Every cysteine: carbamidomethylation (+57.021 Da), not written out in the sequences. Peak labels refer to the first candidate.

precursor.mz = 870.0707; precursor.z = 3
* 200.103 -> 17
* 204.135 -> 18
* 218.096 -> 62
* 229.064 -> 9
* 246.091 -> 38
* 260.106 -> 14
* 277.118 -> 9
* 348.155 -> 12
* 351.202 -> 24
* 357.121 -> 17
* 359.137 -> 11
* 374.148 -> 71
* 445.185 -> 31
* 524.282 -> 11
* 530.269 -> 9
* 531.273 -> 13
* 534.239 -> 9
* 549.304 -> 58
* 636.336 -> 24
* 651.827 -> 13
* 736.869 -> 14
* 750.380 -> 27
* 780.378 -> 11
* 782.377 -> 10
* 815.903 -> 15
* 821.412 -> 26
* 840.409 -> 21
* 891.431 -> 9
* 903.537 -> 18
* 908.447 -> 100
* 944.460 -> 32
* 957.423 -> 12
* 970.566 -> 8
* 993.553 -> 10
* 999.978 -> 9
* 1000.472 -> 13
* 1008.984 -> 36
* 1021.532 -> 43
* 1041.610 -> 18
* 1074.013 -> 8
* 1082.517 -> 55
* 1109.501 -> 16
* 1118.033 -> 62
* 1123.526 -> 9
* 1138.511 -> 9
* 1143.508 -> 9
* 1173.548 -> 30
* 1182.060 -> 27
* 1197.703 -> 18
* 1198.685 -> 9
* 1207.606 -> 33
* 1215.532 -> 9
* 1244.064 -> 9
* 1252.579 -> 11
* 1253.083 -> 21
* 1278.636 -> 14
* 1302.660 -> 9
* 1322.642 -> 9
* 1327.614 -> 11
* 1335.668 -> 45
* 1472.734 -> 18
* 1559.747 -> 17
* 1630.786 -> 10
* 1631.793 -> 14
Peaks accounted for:
- 200.103: internal QA
- 204.135: y2
- 218.096: a2
- 229.064: b2-NH3
- 246.091: b2
- 260.106: internal MQ
- 277.118: internal FE
- 348.155: internal AFE
- 351.202: y3
- 357.121: b3-NH3
- 374.148: b3
- 445.185: b4
- 549.304: y5
- 636.336: y6
- 736.869: y14^2
- 750.380: y7
- 780.378: y15^2
- 815.903: y16^2
- 821.412: y8
- 891.431: y9-NH3
- 908.447: y9
- 944.460: y18^2
- 999.978: y19-H2O^2
- 1000.472: y19-NH3^2
- 1008.984: y19^2
- 1021.532: y10
- 1074.013: y20-NH3^2
- 1082.517: y20^2
- 1118.033: y21^2
- 1173.548: y22-NH3^2
- 1182.060: y22^2
- 1207.606: y11
- 1278.636: y12
- 1335.668: y13
- 1472.734: y14
- 1559.747: y15
- 1630.786: y16
- 1631.793: y16 M+1
Best hit: NMQAFEAWASHGAWISANSPTFGK (confidence 0.99)
Mods: none; Calculated mass: 2607.1965 Da; Explained intensity: 78%; Neutral mass: 2607.190 Da; Stretches of unproven order: N1-M2, A7-W8, P20-T21, G23-K24

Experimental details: The specimen is from Methylocystis hydrogenophila. Sample conditions: strain: SC2; material: cells. Digestion of the proteins employed trypsin. Run on Q Exactive.